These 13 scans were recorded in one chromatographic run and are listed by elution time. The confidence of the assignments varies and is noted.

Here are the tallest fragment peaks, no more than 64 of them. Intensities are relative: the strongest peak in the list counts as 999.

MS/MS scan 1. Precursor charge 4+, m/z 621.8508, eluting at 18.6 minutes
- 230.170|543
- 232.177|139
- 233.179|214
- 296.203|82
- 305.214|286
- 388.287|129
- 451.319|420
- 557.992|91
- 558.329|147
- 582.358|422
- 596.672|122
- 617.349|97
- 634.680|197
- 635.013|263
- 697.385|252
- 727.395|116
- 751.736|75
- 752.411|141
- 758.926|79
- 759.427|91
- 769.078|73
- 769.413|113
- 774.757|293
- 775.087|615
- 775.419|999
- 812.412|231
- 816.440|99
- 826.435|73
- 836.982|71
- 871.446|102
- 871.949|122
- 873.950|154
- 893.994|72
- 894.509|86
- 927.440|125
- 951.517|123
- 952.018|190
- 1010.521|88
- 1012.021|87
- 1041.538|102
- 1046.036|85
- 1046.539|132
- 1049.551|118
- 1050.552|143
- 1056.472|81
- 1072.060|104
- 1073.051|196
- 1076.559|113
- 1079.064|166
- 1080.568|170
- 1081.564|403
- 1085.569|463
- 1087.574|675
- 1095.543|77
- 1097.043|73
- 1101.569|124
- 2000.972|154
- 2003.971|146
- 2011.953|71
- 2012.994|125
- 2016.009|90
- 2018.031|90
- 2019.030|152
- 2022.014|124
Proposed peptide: (+304.21)-K(+304.21)K(+304.21)EEEDDDMK(+304.21) with an M+1 precursor 99%
Residues the ladder does not order: K1-E4
Interpreted peaks:
305.214: intact tag
451.319: y1
557.992: b6+++
558.329: b6+++ isotope
582.358: y2
617.349: p-NH3++++
634.680: b8+++
635.013: b8+++ isotope
697.385: y3
812.412: y4
893.994: b7++
927.440: y5
951.517: b8++
952.018: b8++ isotope
1056.472: y6

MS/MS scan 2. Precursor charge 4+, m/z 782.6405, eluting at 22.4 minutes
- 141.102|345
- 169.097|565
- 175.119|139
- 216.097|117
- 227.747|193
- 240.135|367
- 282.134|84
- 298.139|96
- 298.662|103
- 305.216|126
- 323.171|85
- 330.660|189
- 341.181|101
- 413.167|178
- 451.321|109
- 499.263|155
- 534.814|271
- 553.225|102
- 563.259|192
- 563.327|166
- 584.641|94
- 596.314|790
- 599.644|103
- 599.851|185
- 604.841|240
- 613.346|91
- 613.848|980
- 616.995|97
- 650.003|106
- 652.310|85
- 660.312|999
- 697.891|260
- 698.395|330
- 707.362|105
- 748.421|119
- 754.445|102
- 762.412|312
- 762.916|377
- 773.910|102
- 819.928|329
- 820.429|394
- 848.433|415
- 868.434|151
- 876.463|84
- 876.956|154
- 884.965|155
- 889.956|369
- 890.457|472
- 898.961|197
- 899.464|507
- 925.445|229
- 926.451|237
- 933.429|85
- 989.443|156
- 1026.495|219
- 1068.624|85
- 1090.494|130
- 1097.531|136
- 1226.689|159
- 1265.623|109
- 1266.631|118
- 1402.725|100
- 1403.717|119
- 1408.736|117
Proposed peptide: (+304.21)-K(+304.21)SEDGTPAEDGTPAATGGSQPPSM(+15.99)GR with an M+2 precursor 98%
Residues the ladder does not order: K1-D4, P7-A8, P13-A15, G17-Q20, P22-G25
Interpreted peaks:
141.102: int. PA-CO
169.097: int. PA
175.119: y1
216.097: int. SQ
240.135: int. PAA
282.134: y5++
298.139: int. PAE
298.662: y6-CH4SO++
305.216: intact tag
323.171: int. QPP
330.660: y6++
341.181: int. TPAA
413.167: int. PAED
499.263: y5-CH4SO
534.814: b4++
563.259: y5
563.327: b5++
596.314: y6-CH4SO
604.841: b6-H2O++
613.848: b6++
660.312: y6
697.891: b8++
698.395: b8++ isotope
762.412: b9++
762.916: b9++ isotope
819.928: b10++
820.429: b10++ isotope
848.433: b11++
889.956: b12-H2O++
890.457: b12-NH3++
898.961: b12++
899.464: b12++ isotope
925.445: y10-CH4SO
926.451: y10-CH4SO isotope
989.443: y10
1026.495: y11-CH4SO
1068.624: b4
1090.494: y11
1097.531: y12-CH4SO
1226.689: b6
1265.623: y14-CH4SO
1266.631: y14-CH4SO isotope

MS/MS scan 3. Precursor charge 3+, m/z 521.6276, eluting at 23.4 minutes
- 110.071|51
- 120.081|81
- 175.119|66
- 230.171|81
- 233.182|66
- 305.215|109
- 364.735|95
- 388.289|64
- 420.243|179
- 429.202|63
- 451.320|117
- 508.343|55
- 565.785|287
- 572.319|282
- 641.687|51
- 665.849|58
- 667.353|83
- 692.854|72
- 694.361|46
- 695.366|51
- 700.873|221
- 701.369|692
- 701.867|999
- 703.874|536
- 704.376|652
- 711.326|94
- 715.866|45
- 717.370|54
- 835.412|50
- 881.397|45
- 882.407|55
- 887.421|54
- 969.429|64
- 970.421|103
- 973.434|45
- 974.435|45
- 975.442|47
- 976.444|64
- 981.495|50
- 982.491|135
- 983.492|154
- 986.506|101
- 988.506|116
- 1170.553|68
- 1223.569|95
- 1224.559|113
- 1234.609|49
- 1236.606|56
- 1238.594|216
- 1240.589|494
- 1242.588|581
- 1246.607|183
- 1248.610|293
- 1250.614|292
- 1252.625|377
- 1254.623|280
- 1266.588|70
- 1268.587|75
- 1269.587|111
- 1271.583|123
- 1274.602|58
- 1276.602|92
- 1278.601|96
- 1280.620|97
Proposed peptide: unidentified

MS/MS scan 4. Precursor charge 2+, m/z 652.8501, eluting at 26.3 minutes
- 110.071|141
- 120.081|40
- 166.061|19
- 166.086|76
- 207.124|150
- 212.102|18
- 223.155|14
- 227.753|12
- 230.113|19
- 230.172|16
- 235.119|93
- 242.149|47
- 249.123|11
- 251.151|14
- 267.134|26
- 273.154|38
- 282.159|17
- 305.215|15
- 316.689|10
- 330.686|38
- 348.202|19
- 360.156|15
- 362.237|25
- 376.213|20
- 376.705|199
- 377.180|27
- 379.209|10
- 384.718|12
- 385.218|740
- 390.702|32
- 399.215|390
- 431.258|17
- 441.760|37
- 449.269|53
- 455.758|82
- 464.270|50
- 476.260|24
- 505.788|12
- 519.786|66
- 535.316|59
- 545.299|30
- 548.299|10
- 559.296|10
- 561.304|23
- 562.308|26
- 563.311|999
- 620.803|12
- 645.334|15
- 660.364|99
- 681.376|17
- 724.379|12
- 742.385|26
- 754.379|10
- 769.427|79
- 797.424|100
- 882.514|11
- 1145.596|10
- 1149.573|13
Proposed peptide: (+304.21)-GSNPHLQTF 99%
Residues the ladder does not order: none
Interpreted peaks:
110.071: immonium H
120.081: immonium F
166.086: y1
207.124: int. PH-CO
212.102: int. NP
223.155: int. HL-CO
230.113: int. QT
235.119: int. PH
242.149: int. LQ
249.123: y2-H2O
251.151: int. HL
267.134: y2
305.215: intact tag
348.202: int. PHL
362.237: b1
377.180: y3-H2O
379.209: int. HLQ
390.702: b5-NH3++
399.215: b5++
431.258: b2-H2O
449.269: b2
455.758: b6++
476.260: int. PHLQ
519.786: b7++
535.316: a3
545.299: b3-H2O
561.304: b8-H2O++
563.311: b3
645.334: y5
660.364: b4
724.379: y6-H2O
742.385: y6
769.427: a5
797.424: b5

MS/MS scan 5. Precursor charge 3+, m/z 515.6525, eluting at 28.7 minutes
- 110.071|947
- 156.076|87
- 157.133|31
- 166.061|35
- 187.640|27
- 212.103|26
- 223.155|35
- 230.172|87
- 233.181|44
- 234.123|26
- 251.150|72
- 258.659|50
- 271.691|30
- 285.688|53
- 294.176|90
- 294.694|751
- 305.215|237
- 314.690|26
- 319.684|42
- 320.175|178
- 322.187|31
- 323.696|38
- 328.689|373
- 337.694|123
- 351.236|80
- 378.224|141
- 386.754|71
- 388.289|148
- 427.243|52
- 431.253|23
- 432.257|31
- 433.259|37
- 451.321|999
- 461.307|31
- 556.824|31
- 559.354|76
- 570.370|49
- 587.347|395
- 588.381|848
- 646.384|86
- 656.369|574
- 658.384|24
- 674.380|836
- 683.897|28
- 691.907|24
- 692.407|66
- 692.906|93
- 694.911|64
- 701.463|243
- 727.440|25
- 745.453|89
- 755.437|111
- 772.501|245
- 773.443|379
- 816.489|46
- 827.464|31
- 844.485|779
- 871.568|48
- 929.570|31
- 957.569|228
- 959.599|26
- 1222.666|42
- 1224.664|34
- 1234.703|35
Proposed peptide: (+304.21)-PNASVALHK(+304.21) 99%
Residues the ladder does not order: P1-A3
Interpreted peaks:
110.071: immonium H
223.155: int. LH-CO
251.150: int. LH
294.694: y2++
305.215: intact tag
322.187: int. ALH
351.236: y3++
386.754: y4++
451.321: y1
559.354: a3
570.370: y2-H2O
587.347: b3
588.381: y2
646.384: a4
656.369: b4-H2O
674.380: b4
701.463: y3
745.453: a5
755.437: b5-H2O
772.501: y4
773.443: b5
816.489: a6
827.464: b6-NH3
844.485: b6
871.568: y5
929.570: a7
957.569: b7

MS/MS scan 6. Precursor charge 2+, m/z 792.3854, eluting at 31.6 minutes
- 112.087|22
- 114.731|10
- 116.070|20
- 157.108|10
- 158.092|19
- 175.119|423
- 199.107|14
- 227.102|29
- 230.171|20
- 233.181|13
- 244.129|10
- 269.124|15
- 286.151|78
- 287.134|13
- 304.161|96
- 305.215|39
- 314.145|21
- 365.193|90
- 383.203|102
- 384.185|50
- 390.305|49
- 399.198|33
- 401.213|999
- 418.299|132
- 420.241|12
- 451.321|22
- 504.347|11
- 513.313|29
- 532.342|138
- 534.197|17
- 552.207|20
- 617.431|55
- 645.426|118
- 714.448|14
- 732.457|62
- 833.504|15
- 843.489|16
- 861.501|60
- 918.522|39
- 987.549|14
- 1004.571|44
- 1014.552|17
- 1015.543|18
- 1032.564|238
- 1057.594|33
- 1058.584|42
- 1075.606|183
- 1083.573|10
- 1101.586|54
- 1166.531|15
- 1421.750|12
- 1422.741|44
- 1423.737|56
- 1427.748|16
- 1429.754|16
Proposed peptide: (+304.21)-INISEGNC(+47.98)PER 90%
Residues the ladder does not order: none
Interpreted peaks:
112.087: immonium R-NH3
157.108: y1-H2O
158.092: y1-NH3
175.119: y1
199.107: int. PE-CO
227.102: int. PE
286.151: y2-H2O
287.134: y2-NH3
304.161: y2
305.215: intact tag
383.203: y3-H2O
384.185: y3-NH3
390.305: a1
401.213: y3
418.299: b1
504.347: a2
532.342: b2
534.197: y4-H2O
552.207: y4
617.431: a3
645.426: b3
714.448: b4-H2O
732.457: b4
833.504: a5
843.489: b5-H2O
861.501: b5
918.522: b6
1004.571: a7
1014.552: b7-H2O
1015.543: b7-NH3
1032.564: b7
1166.531: b8-NH3

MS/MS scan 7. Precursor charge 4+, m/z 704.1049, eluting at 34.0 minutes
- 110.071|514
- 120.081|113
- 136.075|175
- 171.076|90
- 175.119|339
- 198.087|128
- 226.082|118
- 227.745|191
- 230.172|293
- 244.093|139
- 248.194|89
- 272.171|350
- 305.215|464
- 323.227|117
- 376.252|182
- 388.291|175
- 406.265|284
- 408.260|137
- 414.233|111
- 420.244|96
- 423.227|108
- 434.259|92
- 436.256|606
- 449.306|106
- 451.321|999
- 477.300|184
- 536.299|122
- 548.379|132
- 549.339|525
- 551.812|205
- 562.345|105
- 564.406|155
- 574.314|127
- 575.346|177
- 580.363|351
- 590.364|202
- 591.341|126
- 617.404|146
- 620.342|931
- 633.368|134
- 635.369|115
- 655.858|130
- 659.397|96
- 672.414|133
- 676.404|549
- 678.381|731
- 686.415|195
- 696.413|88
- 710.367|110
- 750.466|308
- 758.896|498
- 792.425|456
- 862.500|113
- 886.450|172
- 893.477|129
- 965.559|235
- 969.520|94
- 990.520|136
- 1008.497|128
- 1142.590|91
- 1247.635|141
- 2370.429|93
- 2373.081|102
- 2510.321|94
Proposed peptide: (+304.21)-MLENTDNSSPSTEHSQGLEK(+304.21) with an M+1 precursor 98%
Residues the ladder does not order: N7-S9, S11-E13, S15-Q16, G17-L18
Interpreted peaks:
110.071: immonium H
226.082: int. EN-H2O
244.093: int. EN
305.215: intact tag
408.260: a1
436.256: b1
451.321: y1
549.339: b2
551.812: y7++
562.345: y2-H2O
580.363: y2
678.381: b3
710.367: y10++
750.466: y4
758.896: y11++
792.425: b4
893.477: b5
965.559: y6
1008.497: b6

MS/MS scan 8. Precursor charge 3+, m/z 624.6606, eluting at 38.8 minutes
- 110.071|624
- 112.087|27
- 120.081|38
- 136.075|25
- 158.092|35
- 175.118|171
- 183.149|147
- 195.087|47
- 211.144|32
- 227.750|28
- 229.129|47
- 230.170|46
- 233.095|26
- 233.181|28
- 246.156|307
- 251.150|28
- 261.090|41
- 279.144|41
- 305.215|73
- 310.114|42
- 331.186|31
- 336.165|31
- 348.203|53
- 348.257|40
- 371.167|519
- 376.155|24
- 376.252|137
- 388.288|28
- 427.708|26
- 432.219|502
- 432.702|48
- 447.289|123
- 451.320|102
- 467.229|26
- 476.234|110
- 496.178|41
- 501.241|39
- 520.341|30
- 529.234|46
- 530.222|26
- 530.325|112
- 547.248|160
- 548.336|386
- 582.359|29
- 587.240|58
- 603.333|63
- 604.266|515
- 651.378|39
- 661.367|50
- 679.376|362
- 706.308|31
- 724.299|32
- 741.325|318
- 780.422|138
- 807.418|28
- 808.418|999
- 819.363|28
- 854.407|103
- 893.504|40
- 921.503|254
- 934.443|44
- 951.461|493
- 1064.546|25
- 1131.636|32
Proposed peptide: (+304.21)-AATMEIPIHGN(+0.98)GEAR 99%
Residues the ladder does not order: G12-E13
Interpreted peaks:
110.071: immonium H
112.087: immonium R-NH3
158.092: y1-NH3
175.118: y1
183.149: int. IP-CO
195.087: int. HG
211.144: int. IP
229.129: y2-NH3
233.095: int. TM
246.156: y2
251.150: int. IH
261.090: int. ME
305.215: intact tag
310.114: int. HGN(+0.98)
348.203: int. PIH
348.257: a1
371.167: y7++
376.252: b1
427.708: y8++
432.219: y4
447.289: b2
467.229: y9-H2O++
476.234: y9++
520.341: a3
529.234: y5-H2O
530.222: y5-NH3
530.325: b3-H2O
547.248: y5
548.336: b3
587.240: y6-NH3
604.266: y6
651.378: a4
661.367: b4-H2O
679.376: b4
724.299: y7-NH3
741.325: y7
780.422: a5
808.418: b5
854.407: y8
893.504: a6
921.503: b6
934.443: y9-NH3
951.461: y9
1064.546: y10
1131.636: b8

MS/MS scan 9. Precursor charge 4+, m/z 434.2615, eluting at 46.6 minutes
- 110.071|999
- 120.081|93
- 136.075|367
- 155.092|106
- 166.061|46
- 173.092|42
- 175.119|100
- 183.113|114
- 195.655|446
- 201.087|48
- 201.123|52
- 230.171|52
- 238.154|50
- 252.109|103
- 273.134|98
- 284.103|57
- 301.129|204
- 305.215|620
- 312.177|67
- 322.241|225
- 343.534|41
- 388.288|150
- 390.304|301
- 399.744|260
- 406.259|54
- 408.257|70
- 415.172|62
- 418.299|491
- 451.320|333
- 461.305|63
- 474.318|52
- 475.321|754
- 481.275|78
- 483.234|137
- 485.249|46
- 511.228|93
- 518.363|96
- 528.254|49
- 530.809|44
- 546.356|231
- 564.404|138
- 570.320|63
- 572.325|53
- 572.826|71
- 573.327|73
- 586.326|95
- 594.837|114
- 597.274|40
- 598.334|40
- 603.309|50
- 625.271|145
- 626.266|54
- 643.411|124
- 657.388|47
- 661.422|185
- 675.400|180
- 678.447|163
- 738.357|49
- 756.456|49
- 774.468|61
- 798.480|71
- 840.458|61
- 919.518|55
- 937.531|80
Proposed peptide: unidentified

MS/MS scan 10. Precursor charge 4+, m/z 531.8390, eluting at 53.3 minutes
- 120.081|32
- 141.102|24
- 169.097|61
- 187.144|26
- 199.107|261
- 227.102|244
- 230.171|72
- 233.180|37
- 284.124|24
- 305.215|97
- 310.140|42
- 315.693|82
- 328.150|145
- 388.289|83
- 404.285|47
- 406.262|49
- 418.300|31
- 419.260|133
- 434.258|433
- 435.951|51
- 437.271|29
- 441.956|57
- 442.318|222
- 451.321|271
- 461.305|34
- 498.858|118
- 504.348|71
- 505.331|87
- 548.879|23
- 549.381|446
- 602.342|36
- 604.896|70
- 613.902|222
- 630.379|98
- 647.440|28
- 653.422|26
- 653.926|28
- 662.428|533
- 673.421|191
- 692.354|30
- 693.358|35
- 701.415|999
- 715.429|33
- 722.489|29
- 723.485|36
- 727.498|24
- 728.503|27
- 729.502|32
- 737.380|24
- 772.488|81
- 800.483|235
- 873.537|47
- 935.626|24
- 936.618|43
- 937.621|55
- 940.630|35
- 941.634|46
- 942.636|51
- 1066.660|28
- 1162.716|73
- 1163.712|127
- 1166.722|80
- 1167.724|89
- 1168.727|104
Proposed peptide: (+304.21)-EVPAVPETLK(+304.21)K(+304.21) with an M+1 precursor 99%
Residues the ladder does not order: V2-P3
Interpreted peaks:
141.102: int. PA-CO
169.097: int. PA
199.107: int. PE-CO
227.102: int. PE
305.215: intact tag
310.140: int. PET-H2O
328.150: int. PET
406.262: a1
434.258: b1
441.956: y6+++
442.318: y2++
451.321: y1
498.858: y3++
505.331: a2
549.381: y4++
604.896: y5-H2O++
613.902: y5++
630.379: b3
647.440: int. TLK(+304.21)
653.422: y6-H2O++
653.926: y6-H2O++ isotope
662.428: y6++
673.421: a4
701.415: b4
772.488: a5
800.483: b5
873.537: int. PETLK(+304.21)

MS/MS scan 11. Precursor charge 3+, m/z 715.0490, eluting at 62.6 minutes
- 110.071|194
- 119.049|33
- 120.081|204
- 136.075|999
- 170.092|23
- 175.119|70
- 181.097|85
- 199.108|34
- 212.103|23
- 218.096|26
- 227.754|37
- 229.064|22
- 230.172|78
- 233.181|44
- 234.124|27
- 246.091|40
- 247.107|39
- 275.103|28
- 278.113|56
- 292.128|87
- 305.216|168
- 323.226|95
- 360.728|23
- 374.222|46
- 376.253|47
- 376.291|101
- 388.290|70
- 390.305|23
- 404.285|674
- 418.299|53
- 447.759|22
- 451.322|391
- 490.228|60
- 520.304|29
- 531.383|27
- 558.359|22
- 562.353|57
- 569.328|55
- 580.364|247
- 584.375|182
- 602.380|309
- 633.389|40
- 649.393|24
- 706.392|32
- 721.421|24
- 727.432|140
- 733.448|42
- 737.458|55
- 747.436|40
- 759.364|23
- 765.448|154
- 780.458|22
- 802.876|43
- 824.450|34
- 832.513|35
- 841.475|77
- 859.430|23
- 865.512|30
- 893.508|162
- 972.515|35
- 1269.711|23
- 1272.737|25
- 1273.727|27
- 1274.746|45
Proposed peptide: (+304.21)-VPTYQYNMNFEK(+304.21) with an M+1 precursor 98%
Residues the ladder does not order: P2-T3, Y6-N7
Interpreted peaks:
120.081: immonium F
136.075: immonium Y
181.097: int. PT-H2O
199.108: int. PT
218.096: int. NM-CO
246.091: int. NM
278.113: int. YN
292.128: int. YQ
305.216: intact tag
376.291: a1
404.285: b1
451.322: y1
490.228: int. PTYQ
562.353: y2-H2O
580.364: y2
584.375: b3-H2O
602.380: b3
727.432: y3
737.458: a4
747.436: b4-H2O
765.448: b4
824.450: y4-NH3
841.475: y4
865.512: a5
893.508: b5
972.515: y5

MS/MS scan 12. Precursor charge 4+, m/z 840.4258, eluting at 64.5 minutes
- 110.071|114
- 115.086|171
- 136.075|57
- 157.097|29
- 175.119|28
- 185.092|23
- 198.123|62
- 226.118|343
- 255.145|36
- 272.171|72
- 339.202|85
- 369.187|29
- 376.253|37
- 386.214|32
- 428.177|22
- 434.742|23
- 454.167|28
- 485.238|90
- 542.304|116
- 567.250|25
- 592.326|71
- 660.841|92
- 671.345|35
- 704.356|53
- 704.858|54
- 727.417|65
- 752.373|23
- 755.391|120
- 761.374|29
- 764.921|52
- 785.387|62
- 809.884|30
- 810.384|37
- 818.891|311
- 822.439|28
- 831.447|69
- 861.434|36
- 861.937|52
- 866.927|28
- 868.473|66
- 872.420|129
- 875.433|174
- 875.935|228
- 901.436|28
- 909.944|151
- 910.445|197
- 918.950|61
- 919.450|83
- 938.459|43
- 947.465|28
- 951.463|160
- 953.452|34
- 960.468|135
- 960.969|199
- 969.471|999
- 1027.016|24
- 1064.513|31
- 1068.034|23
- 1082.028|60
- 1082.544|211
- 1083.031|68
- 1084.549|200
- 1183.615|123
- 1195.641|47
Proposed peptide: (+304.21)-ASEYITDVHSNDLSTPQILPSNEGVNPR with an M+1 precursor 95%
Residues the ladder does not order: S2-E3, T6-D7, T15-Q17, G24-V25
Interpreted peaks:
110.071: immonium H
136.075: immonium Y
157.097: int. GV
175.119: y1
185.092: int. PS
198.123: int. PQ-CO
226.118: int. PQ
255.145: y2-NH3
272.171: y2
339.202: int. PQI
369.187: y3-NH3
376.253: b1
386.214: y3
428.177: int. PSNE
454.167: int. HSND
485.238: y9++
542.304: y5
592.326: b3
660.841: b9++
671.345: y6
704.356: b10++
704.858: b10++ isotope
752.373: b11-H2O++
755.391: b4
761.374: b11++
785.387: y7
809.884: b12-H2O++
810.384: b12-NH3++
818.891: b12++
866.927: b13-NH3++
868.473: b5
872.420: y8
875.433: b13++
875.935: b13++ isotope
909.944: b14-H2O++
910.445: b14-H2O++ isotope
918.950: b14++
919.450: b14++ isotope
951.463: y9-H2O
960.468: b15-H2O++
960.969: b15-H2O++ isotope
969.471: y9
1082.028: b17++
1084.549: b7
1183.615: b8
1195.641: y11

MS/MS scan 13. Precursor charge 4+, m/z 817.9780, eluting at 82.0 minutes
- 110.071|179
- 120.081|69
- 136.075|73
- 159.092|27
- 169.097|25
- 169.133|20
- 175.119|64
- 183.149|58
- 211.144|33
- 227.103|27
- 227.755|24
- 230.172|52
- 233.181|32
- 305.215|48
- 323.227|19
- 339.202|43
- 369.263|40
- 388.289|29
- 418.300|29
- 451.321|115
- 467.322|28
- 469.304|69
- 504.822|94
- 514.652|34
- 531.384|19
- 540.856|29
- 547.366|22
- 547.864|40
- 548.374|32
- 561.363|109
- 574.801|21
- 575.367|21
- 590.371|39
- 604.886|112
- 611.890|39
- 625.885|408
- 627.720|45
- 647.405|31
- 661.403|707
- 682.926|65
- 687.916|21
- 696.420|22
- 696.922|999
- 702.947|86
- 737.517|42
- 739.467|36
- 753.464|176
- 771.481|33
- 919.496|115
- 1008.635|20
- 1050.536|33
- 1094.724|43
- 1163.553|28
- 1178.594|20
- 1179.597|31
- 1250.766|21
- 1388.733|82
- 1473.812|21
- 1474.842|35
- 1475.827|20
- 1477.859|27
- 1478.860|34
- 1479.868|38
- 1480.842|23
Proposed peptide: (+304.21)-K(+304.21)PVFQPVHPIQPIQMPAFTTVQR with an M+1 precursor 90%
Residues the ladder does not order: P2-V3, P6-V7, P9-Q11, P12-I13, P16-Q22
Interpreted peaks:
110.071: immonium H
120.081: immonium F
175.119: y1
305.215: intact tag
339.202: int. PIQ
369.263: b1++
467.322: b3++
514.652: b8+++
540.856: b4++
604.886: b5++
702.947: b7++
737.517: b1
771.481: b8++
919.496: y8
1050.536: y9
1178.594: y10
1179.597: y10 isotope
1388.733: y12
1474.842: b21-NH3++

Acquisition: Sample species: Homo sapiens. Conditions of this sample: material: cells. The proteins underwent trypsin digestion. The method of fragmentation was HCD.